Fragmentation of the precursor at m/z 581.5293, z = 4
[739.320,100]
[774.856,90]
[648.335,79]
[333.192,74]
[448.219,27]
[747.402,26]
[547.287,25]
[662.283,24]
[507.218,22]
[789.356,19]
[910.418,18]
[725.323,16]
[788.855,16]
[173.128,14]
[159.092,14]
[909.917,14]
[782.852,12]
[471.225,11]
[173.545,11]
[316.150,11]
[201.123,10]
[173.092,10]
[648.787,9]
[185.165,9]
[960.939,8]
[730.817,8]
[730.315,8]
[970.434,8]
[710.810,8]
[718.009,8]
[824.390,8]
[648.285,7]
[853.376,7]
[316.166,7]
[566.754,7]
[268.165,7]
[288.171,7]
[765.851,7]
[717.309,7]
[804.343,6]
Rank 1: ATLVC(+57.02)TITDFYPGVVTVDWK and a calcium ion in place of two protons (+37.947 Da), position not fixed by the fragments - 40%; or other - 60%
Fragment annotation: 648.335 y5, 333.192 y2, 448.219 y3, 747.402 y6, 547.287 y4, 159.092 imm. W, 782.852 y13^2, 316.150 internal TVD, 173.092 b2, 316.166 y2-NH3, 268.165 b3-H2O

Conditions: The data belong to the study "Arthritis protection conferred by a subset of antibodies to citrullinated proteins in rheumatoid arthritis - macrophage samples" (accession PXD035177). The sample is from Mus musculus. Sample conditions: material: macrophage protein extract; treatment: LPS stimulation overnight; dose: 500 ng/ml LPS; extract: immunoprecipitation with biotinylated monoclonal antibody. Digestion of the proteins employed trypsin. The peptide ions were fragmented by HCD; the mass spectrometer was Orbitrap Fusion Lumos.